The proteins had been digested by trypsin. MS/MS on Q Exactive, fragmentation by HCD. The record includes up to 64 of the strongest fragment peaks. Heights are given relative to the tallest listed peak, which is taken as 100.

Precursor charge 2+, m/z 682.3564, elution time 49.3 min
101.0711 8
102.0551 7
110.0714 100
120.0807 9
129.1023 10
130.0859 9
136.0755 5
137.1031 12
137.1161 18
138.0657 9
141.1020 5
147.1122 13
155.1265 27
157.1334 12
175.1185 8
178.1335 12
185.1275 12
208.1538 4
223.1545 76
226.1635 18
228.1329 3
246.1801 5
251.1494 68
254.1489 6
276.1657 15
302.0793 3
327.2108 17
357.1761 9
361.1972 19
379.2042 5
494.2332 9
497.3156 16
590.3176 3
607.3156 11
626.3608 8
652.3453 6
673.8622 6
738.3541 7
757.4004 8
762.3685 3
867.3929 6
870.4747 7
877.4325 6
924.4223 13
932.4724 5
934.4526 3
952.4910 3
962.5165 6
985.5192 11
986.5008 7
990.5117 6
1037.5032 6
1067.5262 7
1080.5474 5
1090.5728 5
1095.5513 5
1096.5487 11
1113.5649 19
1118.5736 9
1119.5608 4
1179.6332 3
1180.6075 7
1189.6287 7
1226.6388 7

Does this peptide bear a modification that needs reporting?
Yes, it carries a heavy SILAC label on K12.

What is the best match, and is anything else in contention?
HLQDLMEGLTAK(+8) [probable]

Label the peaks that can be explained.
Imm-H = 110.0714, a(2)+ = 223.1545, b(2)+ = 251.1494, y(1)+ = 155.1265, b(3)-H2O+ = 361.1972, y(10)+ = 1113.5649, y(2)+ = 226.1635, y(1)-H2O+ = 137.1161, y(3)+ = 327.2108, y(5)+ = 497.3156, b(8)+ = 924.4223, y(10)-NH3+ = 1096.5487, y(9)+ = 985.5192, b(5)+ = 607.3156, int(LQD) = 357.1761, b(4)+ = 494.2332, Imm-Q = 101.0711, y(7)+ = 757.4004, y(6)+ = 626.3608, Imm-E = 102.0551, y(8)+ = 870.4747, y(11)+ = 1226.6388, b(6)+ = 738.3541, b(7)+ = 867.3929, b(9)+ = 1037.5032, y(10)-H2O+ = 1095.5513, b(3)+ = 379.2042, y(2)-H2O+ = 208.1538

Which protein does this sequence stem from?
DNA topoisomerase 1 (TOP1, P11387), residues 576 to 587.

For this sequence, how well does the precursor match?
The error is -5.5 ppm, given a calculated m/z of 682.3601.

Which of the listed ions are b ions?
b2, b3, b4, b5, b6, b7, b8 and b9.

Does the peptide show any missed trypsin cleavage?
None.